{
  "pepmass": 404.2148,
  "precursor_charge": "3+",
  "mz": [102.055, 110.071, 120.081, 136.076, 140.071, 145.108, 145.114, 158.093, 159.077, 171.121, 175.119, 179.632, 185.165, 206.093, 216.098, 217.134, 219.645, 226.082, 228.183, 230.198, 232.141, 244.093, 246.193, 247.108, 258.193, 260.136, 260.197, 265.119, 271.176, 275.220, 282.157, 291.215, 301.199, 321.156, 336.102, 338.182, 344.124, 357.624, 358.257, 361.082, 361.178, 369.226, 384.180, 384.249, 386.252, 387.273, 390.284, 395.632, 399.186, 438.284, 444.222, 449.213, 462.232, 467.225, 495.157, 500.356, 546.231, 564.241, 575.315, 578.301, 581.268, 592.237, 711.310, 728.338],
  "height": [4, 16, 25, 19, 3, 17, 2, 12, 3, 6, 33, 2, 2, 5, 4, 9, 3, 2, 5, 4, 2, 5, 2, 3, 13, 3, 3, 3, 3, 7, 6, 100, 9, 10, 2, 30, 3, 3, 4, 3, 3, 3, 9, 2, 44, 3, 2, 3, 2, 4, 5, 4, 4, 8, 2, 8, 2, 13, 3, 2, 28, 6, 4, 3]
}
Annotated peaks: {"175.119": "y1", "338.182": "y2", "467.225": "y3", "581.268": "y4", "728.338": "y5", "258.193": "b1", "386.252": "b2", "158.093": "y1-17", "321.156": "y2-17", "449.213": "y3-18", "564.241": "y4-17", "711.310": "y5-17", "369.226": "b2-17", "230.198": "a1", "358.257": "a2", "216.098": "internal NE-28", "226.082": "internal NE-18", "244.093": "internal NE", "102.055": "E immonium", "120.081": "F immonium", "136.076": "Y immonium", "145.108": "cleaved tag"}
Putative peptide: [iTRAQ4plex]-LQPFNEYR
How sure: 99%
Calculated mass: 1209.6264 Da
Backbone bonds with an ion: 7 of 7
Protein match: Prostaglandin G/H synthase 1 (Ptgs1, P22437)
Observed mass: 1209.623 Da
Residues the ladder does not order: none

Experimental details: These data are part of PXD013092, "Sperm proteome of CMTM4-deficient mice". The specimen is from Mus musculus. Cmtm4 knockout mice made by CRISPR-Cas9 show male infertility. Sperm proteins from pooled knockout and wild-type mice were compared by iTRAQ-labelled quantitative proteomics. Sample conditions: material: sperm; itraq mix: Cmtm4 knockout and wild type. Proteins were proteolysed with trypsin. The instrument used was Q Exactive.